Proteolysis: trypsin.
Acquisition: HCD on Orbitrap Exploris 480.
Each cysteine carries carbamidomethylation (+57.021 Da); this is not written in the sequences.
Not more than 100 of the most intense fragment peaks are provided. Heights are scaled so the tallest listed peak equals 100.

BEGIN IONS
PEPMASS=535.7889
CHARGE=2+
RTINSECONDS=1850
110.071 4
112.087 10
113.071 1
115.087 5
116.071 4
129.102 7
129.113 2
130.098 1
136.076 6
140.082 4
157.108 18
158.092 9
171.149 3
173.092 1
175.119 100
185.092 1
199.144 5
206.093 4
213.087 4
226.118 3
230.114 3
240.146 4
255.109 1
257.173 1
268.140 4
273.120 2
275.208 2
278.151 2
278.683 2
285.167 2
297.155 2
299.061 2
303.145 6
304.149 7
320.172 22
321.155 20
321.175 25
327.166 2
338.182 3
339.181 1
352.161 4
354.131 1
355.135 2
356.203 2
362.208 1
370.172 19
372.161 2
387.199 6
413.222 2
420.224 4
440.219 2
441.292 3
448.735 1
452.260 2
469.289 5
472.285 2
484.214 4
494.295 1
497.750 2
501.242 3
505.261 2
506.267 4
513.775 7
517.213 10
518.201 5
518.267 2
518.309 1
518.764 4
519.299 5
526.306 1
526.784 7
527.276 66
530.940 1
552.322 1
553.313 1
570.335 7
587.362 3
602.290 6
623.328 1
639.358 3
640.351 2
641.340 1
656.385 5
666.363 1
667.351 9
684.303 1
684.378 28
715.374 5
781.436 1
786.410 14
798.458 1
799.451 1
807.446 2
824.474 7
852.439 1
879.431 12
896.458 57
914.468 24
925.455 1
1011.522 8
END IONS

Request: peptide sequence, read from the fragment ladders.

The precursor ion at m/z 535.7889 carries charge 2+, so its neutral mass is 1069.563 Da.

y series | from C-terminus | start H2O + H+ (19.018):
y1 175.119: +156.101 = R
y3 387.199: +212.080 = a gap consistent with D + P
y4 501.242: +114.043 = N
y5 602.290: +101.048 = T
y6 715.374: +113.084 = L/I
y7 786.410: +71.036 = A
y8 914.468: +128.058 = Q
Gap from the last y ion to MH+: 156.10 = R

b-ion series, N-terminus onward, starting at 1.007 (a proton):
b2 285.167: +284.160 = a gap consistent with Q + R
b3 356.203: +71.036 = A
b4 469.289: +113.086 = L/I
b5 570.335: +101.046 = T
b6 684.378: +114.043 = N
b7 781.436: +97.058 = P
b8 896.458: +115.022 = D
From the final b ion to the whole peptide (MH+ minus water): 156.10 = R

The peptide comes out as RQAITNPDR, calculated mass 1069.563 Da. These steps cannot tell L from I.

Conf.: 99%
Peak identities: {"imm. R-NH3": 112.087, "a1": 129.113, "y1-H2O": 157.108, "y1-NH3": 158.092, "y1": 175.119, "PD-CO internal": 185.092, "PD internal": 213.087, "a2": 257.173, "b2-NH3": 268.140, "y2-NH3": 273.120, "b2": 285.167, "b3-NH3": 339.181, "b3": 356.203, "y3-NH3": 370.172, "y3": 387.199, "b8-NH3++": 440.219, "a4": 441.292, "b8++": 448.735, "b4-NH3": 452.260, "b4": 469.289, "y4-NH3": 484.214, "y4": 501.242, "precursor-H2O++": 526.784, "precursor-NH3++": 527.276, "b5-H2O": 552.322, "b5-NH3": 553.313, "b5": 570.335, "y5": 602.290, "a6": 656.385, "b6-H2O": 666.363, "b6-NH3": 667.351, "b6": 684.378, "y6": 715.374, "b7": 781.436, "y7": 786.410, "b8-NH3": 879.431, "b8": 896.458, "y8": 914.468}